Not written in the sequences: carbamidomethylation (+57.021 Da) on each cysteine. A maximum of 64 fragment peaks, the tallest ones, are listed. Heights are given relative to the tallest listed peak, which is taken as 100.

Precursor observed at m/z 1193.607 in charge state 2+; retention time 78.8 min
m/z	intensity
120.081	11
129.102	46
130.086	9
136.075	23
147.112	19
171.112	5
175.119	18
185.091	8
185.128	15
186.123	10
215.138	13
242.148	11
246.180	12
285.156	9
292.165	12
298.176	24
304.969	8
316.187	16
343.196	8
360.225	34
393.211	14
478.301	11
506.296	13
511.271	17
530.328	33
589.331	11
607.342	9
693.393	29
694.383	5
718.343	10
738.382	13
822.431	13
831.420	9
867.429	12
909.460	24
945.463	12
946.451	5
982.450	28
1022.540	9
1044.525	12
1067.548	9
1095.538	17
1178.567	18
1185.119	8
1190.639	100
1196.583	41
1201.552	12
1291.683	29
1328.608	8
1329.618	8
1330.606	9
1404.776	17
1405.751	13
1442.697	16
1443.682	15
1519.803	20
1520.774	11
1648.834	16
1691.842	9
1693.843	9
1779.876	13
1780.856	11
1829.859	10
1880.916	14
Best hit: KYTLTMEDLTPALSEYGINVK (prob. 0.99)
Molecular formula: C107H172N24O35S; Theoretical neutral mass: 2385.2138 Da; Matched intensity: 75%; Bonds covered: 17 of 20; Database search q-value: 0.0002; Observed mass: 2385.199 Da; Residues whose order the peaks leave open: K1-Y2, P11-A12, G17-I18
Ion assignments: [(129.102, "y1-H2O"), (130.086, "y1-NH3"), (136.075, "Imm-Y"), (147.112, "y1"), (171.112, "internal-GI"), (185.128, "internal-AL"), (215.138, "internal-TL"), (246.180, "y2"), (285.156, "internal-GIN"), (292.165, "b2"), (298.176, "internal-TLT-H2O"), (316.187, "internal-TLT"), (343.196, "y3-NH3"), (360.225, "y3"), (393.211, "b3"), (478.301, "a4"), (506.296, "b4"), (530.328, "y5"), (589.331, "b5-H2O"), (607.342, "b5"), (693.393, "y6"), (694.383, "y13-NH3^2"), (738.382, "b6"), (822.431, "y7"), (867.429, "b7"), (909.460, "y8"), (982.450, "b8"), (1022.540, "y9"), (1067.548, "a9"), (1095.538, "b9"), (1178.567, "b10-H2O"), (1190.639, "y11"), (1196.583, "b10"), (1291.683, "y12"), (1404.776, "y13"), (1519.803, "y14"), (1648.834, "y15"), (1693.843, "b15"), (1779.876, "y16"), (1880.916, "y17")]

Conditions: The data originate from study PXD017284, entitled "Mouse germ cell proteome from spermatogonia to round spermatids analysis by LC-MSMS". The sample was prepared from Mus musculus. Experimental condition: material: male germ cells; fraction: fraction 4. Digest: trypsin. Peptides were fragmented with HCD and the spectra were recorded on Q Exactive HF.